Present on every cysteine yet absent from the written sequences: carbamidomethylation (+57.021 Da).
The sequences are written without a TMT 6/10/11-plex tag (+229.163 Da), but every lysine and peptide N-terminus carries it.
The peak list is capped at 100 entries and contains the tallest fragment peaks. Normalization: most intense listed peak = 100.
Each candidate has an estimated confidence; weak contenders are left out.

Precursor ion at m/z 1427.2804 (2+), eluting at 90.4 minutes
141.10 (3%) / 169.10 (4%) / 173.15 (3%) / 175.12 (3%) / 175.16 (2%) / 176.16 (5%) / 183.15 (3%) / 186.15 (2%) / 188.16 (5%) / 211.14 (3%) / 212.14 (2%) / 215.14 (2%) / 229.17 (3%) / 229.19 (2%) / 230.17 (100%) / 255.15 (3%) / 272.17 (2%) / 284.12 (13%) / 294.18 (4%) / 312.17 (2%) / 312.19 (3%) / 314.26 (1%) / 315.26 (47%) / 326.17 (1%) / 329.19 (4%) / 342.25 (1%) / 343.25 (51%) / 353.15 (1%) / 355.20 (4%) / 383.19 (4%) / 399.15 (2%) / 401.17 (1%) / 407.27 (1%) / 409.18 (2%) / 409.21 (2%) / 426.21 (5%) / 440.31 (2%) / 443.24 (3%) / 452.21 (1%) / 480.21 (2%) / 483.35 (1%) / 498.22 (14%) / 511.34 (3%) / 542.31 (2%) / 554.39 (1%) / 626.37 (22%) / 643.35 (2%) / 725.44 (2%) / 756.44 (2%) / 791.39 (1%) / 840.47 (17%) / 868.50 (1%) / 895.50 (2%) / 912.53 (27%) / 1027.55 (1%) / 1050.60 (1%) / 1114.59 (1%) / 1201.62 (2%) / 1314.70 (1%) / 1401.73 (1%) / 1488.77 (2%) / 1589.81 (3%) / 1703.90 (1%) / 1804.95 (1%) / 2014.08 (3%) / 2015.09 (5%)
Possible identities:
  IPADVDPLTITSSLSSDGVLTVNGPR, 0.99
Share of listed intensity explained: 89%
Protein's organism: Mus musculus
Order not fixed by the main ion series: P7-L8, T9-I10, G18-V19
Labelled peaks: intact tag at 230.17; b1 at 343.25; a1 at 315.26; y9 at 912.53; b4 at 626.37; b6 at 840.47; internal PADVD at 498.22; internal PAD at 284.12; y20 isotope at 2015.09; y4-NH3 at 426.21; y3 at 329.19; internal PLT-H2O at 294.18; internal PA at 169.10; internal PADV at 383.19; internal PLT at 312.19; internal PA-CO at 141.10; y20 at 2014.08; y16 at 1589.81; b3 at 511.34; y2-NH3 at 255.15; internal PL at 211.14; y4 at 443.24; y1 at 175.12; internal PL-CO at 183.15; b5 at 725.44; y3-NH3 at 312.17; b2 at 440.31; y6 at 643.35; internal LT at 215.14; y5 at 542.31; y12 at 1201.62; y9-NH3 at 895.50; y15 at 1488.77; y2 at 272.17; y7 at 756.44; a3 at 483.35; y11 at 1114.59; internal ADVD at 401.17; y14 at 1401.73; y10 at 1027.55; b8 at 1050.60; internal DPL at 326.17; y13 at 1314.70

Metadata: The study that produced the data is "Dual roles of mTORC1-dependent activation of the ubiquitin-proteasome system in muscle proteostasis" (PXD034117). The sample analysed here came from Mus musculus. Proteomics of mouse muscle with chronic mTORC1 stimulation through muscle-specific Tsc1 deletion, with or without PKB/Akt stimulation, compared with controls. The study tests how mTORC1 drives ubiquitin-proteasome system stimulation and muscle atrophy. Conditions of this sample: material: skeletal muscle. Digestion of the proteins employed trypsin. Data were collected on Q Exactive HF.